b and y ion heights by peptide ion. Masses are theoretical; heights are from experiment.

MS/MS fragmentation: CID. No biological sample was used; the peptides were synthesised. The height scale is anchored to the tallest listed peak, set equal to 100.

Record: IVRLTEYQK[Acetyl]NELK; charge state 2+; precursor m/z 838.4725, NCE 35
260.197 9 y2
356.721 6 b6^2+
369.261 16 b3
389.239 6 y3
438.253 3 b7^2+
482.345 11 b4
482.759 3 y7^2+
502.282 1 b8^2+
503.282 15 y4
583.393 16 b5
587.335 7 b9^2+
597.804 2 y9^2+
644.356 2 b10^2+
654.346 3 y10^2+
673.388 25 y5
708.878 42 b11^2+
712.435 67 b6
732.396 8 y11^2+
765.420 9 b12^2+
781.930 6 y12^2+
801.446 16 y6
875.499 37 b7
964.510 44 y7
1003.557 55 b8
1093.552 13 y8
1173.663 56 b9
1194.600 14 y9
1287.706 31 b10
1307.684 23 y10
1416.748 100 b11
1463.785 1 y11
1529.832 44 b12

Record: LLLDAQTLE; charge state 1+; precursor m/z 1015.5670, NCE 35
455.286 3 b4
490.251 5 y4
526.324 4 b5
561.288 1 y5
654.382 24 b6
676.315 2 y6
755.430 68 b7
789.399 6 y7
868.514 100 b8
902.483 4 y8

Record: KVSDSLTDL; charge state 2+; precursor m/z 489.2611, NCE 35
215.618 1 b4^2+
228.171 7 b2
247.129 62 y2
259.134 2 b5^2+
315.203 8 b3
315.676 5 b6^2+
348.177 39 y3
366.200 4 b7^2+
423.714 44 b8^2+
430.230 20 b4
461.261 28 y4
517.262 13 b5
548.293 10 y5
630.346 72 b6
663.320 9 y6
731.393 95 b7
750.352 24 y7
846.420 100 b8
849.420 2 y8